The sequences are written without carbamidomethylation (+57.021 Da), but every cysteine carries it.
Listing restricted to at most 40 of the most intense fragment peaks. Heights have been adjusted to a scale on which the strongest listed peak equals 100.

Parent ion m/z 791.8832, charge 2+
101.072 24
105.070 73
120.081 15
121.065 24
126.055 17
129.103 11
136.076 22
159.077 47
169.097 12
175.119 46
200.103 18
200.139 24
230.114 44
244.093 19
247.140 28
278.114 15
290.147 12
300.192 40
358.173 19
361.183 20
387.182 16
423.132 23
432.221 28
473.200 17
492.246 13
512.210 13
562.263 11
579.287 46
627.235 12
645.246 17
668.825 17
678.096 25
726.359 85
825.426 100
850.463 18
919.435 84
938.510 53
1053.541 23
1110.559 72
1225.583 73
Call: TGAQDGDIVFFAADR
How sure: 0.99
Theoretical neutral mass: 1581.7423 Da
Intensity explained: 64%
Backbone bonds with an ion: 13 of 14
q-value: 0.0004
Protein: Aspartate--tRNA(Asp/Asn) ligase (aspS, Q2T132)
Assigned peaks: [(825.43, "y7"), (726.36, "y6"), (1225.58, "y11"), (1110.56, "y10"), (938.51, "y8"), (159.08, "b2"), (579.29, "y5"), (175.12, "y1"), (230.11, "b3"), (432.22, "y4"), (101.07, "imm. Q"), (1053.54, "y9"), (361.18, "y3"), (244.09, "internal QD"), (358.17, "b4"), (200.10, "internal AQ"), (645.25, "b7"), (473.20, "b5"), (120.08, "imm. F"), (512.21, "b6-H2O"), (290.15, "y2"), (627.24, "b7-H2O"), (562.26, "y5-NH3")]

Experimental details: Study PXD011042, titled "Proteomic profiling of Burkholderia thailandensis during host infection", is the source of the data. The study's record names Homo sapiens and Burkholderia thailandensis. Recorded for this sample: extract: total lysate (input); fraction: gel band 10. Proteins were digested with trypsin. Source instrument: Q Exactive.